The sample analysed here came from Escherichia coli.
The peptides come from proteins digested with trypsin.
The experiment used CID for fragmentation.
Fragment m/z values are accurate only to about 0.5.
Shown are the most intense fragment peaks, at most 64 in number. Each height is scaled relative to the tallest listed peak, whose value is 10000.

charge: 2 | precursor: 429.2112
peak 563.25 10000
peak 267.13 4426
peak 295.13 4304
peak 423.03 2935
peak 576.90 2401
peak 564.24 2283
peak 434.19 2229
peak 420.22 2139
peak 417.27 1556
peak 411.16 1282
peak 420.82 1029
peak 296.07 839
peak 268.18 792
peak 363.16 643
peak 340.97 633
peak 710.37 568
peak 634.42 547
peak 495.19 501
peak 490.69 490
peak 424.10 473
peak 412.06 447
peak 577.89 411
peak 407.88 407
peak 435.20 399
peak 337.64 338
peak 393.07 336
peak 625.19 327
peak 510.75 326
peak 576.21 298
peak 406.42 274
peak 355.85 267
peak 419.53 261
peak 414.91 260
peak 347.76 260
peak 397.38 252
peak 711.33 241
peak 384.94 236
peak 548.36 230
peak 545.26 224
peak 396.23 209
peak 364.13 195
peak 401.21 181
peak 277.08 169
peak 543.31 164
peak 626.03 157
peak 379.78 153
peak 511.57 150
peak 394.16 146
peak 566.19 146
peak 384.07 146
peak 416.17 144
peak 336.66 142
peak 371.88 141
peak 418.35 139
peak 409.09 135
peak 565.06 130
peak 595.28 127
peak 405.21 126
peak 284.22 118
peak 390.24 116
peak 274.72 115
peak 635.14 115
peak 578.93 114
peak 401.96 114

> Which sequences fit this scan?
{"FFEASTR": "probable"}

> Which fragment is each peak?
267.13,a(2)
295.13,b(2)
363.16,y(3)
364.13,y(3) iso1
396.23,a(3)
417.27,y(4)-NH3
418.35,y(4)-NH3 iso1
420.22,prec-H2O++
434.19,y(4)
435.20,y(4) iso1
495.19,b(4)
545.26,y(5)-H2O
563.25,y(5)
710.37,y(6)
711.33,y(6) iso1